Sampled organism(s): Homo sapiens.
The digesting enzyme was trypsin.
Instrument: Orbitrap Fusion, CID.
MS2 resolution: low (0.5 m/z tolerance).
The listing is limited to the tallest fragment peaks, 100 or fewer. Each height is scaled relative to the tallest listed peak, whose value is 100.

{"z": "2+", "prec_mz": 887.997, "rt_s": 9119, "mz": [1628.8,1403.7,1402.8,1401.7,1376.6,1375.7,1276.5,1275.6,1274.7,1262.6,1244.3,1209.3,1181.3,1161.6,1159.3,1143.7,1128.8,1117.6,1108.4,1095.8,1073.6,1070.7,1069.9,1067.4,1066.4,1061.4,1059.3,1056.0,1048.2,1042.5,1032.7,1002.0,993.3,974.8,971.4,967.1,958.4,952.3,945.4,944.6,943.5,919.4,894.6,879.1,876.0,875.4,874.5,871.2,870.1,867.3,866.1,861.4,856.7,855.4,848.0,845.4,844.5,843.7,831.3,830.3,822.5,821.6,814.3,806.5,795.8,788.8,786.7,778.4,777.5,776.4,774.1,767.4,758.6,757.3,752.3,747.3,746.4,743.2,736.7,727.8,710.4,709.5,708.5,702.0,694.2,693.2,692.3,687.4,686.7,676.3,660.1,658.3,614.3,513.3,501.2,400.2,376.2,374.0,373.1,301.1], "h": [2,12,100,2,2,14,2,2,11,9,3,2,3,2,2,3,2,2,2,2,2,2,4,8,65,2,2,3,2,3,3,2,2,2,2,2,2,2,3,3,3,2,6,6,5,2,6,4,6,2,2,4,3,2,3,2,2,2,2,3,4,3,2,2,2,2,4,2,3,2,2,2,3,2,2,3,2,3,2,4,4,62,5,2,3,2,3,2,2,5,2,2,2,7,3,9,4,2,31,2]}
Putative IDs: {"(+229.16)-AVLPVPPEELQPEQ": "99%"}
Mods: a TMT 6/10/11-plex tag on the N-terminus | Molecular formula: C78[13C]4H132N17[15N]O25 | Calculated mass: 1773.9716 Da | Bonds covered: 7 of 13 | From protein: Epidermal growth factor-like protein 8 (EGFL8, Q99944) | Protein positions: 238-251 | Measured neutral mass: 1773.979 Da | Specificity: one end was not made by the enzyme
Explained peaks: {"b11": 1402.8, "y9": 1066.4, "b5": 709.5, "y3": 373.1, "y12": 1375.7, "b11+i": 1403.7, "b10": 1274.7, "b2": 400.2, "y11": 1262.6, "y9+i": 1067.4, "b3": 513.3, "prec-H2O^2": 879.1, "b5+i": 710.4, "y4": 501.2, "y6": 743.2, "b8": 1032.7, "b9-H2O": 1143.7, "b10+i": 1275.6, "y7-NH3": 855.4, "b9": 1161.6, "y12+i": 1376.6, "y5": 614.3, "y3+i": 374.0}